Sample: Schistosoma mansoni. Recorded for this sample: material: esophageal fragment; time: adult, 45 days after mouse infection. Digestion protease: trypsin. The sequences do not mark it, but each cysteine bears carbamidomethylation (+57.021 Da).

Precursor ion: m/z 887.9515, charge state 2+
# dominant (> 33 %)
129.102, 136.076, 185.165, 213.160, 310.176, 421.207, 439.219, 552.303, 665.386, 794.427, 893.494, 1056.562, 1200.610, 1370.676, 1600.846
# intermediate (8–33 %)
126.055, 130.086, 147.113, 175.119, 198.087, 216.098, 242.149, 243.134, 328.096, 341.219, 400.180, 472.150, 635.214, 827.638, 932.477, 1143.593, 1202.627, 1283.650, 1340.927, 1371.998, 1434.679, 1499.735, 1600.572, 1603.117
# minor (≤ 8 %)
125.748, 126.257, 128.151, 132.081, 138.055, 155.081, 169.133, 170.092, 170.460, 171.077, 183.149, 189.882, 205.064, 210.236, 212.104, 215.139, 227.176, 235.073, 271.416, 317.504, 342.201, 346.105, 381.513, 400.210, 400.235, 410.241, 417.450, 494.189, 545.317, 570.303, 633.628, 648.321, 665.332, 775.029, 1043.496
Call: VIQSM[Oxidation]GSYVELLEYK (99%)
Modifications: oxidation on M5
Formula: C80H127N17O26S
Calculated monoisotopic mass: 1773.8859 Da
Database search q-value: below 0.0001
Species: Schistosoma mansoni
Peak identities:
185.165 → a2+
310.176 → y2+
1200.610 → y10+
1370.676 → y12-CH4SO+
665.386 → y5+
794.427 → y6+
421.207 → y3-H2O+
136.076 → immonium Y
1056.562 → y8+
213.160 → b2+
439.219 → y3+
552.303 → y4+
129.102 → y1-H2O+
893.494 → y7+
1143.593 → y9+
147.113 → y1+
341.219 → b3+
1434.679 → y12+
130.086 → y1-NH3+
242.149 → internal-IQ
1283.650 → y11-CH4SO+
198.087 → internal-QS-H2O
216.098 → internal-QS
243.134 → internal-EL
342.201 → internal-VEL
410.241 → b4-H2O+
227.176 → internal-LL
235.073 → internal-SM[Oxidation]
215.139 → internal-EL-CO
205.064 → internal-M[Oxidation]G